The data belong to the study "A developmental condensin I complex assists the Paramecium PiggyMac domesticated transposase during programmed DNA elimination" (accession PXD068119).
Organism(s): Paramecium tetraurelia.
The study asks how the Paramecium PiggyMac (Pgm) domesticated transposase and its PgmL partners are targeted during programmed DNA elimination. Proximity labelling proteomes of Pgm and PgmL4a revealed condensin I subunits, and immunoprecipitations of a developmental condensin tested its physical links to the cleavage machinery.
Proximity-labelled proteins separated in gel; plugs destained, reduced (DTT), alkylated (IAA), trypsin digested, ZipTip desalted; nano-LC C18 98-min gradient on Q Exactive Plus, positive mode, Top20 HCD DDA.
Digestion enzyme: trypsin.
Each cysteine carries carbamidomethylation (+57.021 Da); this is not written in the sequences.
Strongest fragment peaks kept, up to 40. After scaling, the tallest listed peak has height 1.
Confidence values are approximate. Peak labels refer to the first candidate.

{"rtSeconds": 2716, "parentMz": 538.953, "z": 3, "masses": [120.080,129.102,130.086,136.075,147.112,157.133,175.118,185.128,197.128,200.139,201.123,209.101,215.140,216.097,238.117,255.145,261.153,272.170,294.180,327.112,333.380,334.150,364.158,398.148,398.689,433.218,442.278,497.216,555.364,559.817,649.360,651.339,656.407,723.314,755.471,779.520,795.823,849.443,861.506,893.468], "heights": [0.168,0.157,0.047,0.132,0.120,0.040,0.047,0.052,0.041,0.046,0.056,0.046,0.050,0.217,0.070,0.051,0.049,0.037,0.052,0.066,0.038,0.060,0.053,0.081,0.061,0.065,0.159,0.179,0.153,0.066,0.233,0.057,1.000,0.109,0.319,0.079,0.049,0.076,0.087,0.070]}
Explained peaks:
* 175.118 = y1
* 272.170 = y2
* 442.278 = y4
* 555.364 = y5
* 656.407 = y6
* 755.471 = y7
* 559.817 = y10^2
* 327.112 = b2
* 398.148 = b3
* 497.216 = b4
* 723.314 = b6
* 255.145 = y2-NH3
* 334.150 = b3-CH4SO
* 433.218 = b4-CH4SO
* 197.128 = int(VP)
* 201.123 = int(VT)
* 209.101 = int(HA)
* 215.140 = int(TI)
* 364.158 = int(PEH)
Putative IDs:
* [+42.0106]-M[+15.9949]HAVPEHVTIGLPR (99%)
PTMs: acetylation on the N-terminus and oxidation on M1
Molecular formula: C71H115N21O20S
Calculated mass: 1613.8348 Da
Matched intensity: 58%
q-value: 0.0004
Precursor neutral mass: 1613.837 Da
Residues whose order the peaks leave open: M1-H2, P5-E6, G11-L12